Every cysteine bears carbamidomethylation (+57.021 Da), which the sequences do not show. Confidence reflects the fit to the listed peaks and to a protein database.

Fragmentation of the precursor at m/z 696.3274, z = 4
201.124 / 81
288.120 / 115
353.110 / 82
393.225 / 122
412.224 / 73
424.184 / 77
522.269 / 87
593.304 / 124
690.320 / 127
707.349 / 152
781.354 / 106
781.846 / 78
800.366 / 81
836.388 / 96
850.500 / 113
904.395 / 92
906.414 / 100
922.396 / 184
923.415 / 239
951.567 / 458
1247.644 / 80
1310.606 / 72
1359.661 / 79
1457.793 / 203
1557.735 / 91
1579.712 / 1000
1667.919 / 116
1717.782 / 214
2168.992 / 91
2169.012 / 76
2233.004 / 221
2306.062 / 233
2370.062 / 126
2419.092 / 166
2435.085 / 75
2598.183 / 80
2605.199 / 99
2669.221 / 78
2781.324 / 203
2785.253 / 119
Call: unknown
Observed mass: 2781.280 Da

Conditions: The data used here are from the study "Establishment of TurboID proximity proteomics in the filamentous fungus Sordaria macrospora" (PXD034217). Sample organism: Sordaria macrospora. Conditions of this sample: material: mycelium; medium: Sordaria Westergaard's medium with 50 nM biotin and 40 mg/L arginine; time: 4 days growth; treatment: biotin boost 10 µM, 30 min; extract: biotin affinity purification (Strep-Tactin). Protease: trypsin. The instrument in this experiment was Q Exactive HF. Where isotope peaks gave a fragment's charge, it was converted to its singly charged m/z.